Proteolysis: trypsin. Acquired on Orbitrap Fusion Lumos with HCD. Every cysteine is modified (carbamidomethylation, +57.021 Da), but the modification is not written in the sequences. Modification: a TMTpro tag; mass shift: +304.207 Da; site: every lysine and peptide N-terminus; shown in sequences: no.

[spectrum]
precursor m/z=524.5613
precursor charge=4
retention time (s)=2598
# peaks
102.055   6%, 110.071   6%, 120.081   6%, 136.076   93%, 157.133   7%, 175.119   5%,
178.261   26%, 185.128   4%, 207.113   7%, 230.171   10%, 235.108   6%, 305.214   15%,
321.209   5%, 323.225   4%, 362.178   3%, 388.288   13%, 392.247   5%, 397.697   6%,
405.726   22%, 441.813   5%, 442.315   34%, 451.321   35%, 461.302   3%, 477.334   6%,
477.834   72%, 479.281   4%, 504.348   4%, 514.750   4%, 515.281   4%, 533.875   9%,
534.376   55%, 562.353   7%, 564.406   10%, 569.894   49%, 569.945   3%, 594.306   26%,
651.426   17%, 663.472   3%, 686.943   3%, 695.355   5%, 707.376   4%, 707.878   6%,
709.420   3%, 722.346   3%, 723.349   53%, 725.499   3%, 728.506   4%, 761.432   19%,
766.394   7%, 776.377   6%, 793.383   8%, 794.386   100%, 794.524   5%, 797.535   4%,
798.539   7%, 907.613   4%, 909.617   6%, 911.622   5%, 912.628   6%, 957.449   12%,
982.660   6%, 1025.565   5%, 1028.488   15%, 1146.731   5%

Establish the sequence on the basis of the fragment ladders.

Since the precursor at m/z 524.5613 has charge 4+, its neutral mass is 2094.216 Da.

b ladder from the N-terminus, baseline proton = 1.007:
b1 392.247: +391.240 = S with the terminal +304.21
b2 479.281: +87.034 = S
b3 594.306: +115.025 = D
b4 723.349: +129.043 = E
b5 794.386: +71.037 = A
b6 957.449: +163.063 = Y
b7 1028.488: +71.039 = A
Between the last b ion and the whole peptide (MH+ - H2O): 1048.72 = a gap, not read here

The steps fix SSDEAYA{1048.72}, where a mass stands for residues that they leave open.

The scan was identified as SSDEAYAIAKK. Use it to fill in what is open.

Gap 1048.72 -> IAK(+304.21)K(+304.21) (1048.725)
Its calculated mass is 2094.214 Da, and the precursor gives 2094.216.

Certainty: high
Ions assigned: y1 = 451.321, y2++ = 442.315, y3++ = 477.834, y4++ = 534.376, y5++ = 569.894, y6++ = 651.426, y7++ = 686.943, b1 = 392.247, b2 = 479.281, b3 = 594.306, b4 = 723.349, b5 = 794.386, b6 = 957.449, b7 = 1028.488, b5-H2O = 776.377, a4 = 695.355, a5 = 766.394, int(AI-CO) = 157.133, int(AI) = 185.128, int(AY-CO) = 207.113, int(AY) = 235.108, int(AK) = 504.348, Imm-E = 102.055, Imm-Y = 136.076, whole tag = 305.214